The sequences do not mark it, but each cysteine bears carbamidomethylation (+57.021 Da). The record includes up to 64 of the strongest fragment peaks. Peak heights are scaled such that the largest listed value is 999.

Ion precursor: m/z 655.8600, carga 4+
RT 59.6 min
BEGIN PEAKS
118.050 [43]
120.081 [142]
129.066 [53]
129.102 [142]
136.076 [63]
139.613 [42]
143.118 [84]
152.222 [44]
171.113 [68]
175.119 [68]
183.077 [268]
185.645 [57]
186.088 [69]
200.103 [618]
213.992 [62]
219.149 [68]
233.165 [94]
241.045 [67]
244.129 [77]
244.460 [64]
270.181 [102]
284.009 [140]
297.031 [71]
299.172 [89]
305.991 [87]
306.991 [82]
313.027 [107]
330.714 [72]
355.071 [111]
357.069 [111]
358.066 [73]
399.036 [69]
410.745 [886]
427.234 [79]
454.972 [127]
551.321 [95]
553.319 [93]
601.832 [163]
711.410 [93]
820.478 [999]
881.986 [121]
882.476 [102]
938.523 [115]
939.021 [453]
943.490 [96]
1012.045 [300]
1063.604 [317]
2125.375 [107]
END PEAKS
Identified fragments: 120.081 immonium F, 143.118 GI-CO internal, 171.113 GI internal, 175.119 y1+, 183.077 b2-NH3+, 186.088 QG internal, 200.103 b2+, 244.129 DK internal, 270.181 GIV internal, 299.172 QGI internal, 410.745 y7++, 427.234 QQGI internal, 553.319 y4+, 820.478 y7+, 881.986 y16++, 938.523 y17++, 939.021 y17++ iso1, 1012.045 y18++, 1063.604 y10+
Ranking: {"AQQGIVFLDEVDKIGSVPGIHQLR as its M+1 isotope": "80%", "AQQ[Deamidated]GIVFLDEVDKIGSVPGIHQLR": "10%"}
The 1 Da shift has two readings: isotope or deamidation.
Protein match: ATP-dependent clpX-like chaperone, mitochondrial (CLPX, O76031) | Protein positions: 350-373

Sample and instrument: Source species: Homo sapiens. The sample was digested using trypsin. Fragmented by HCD.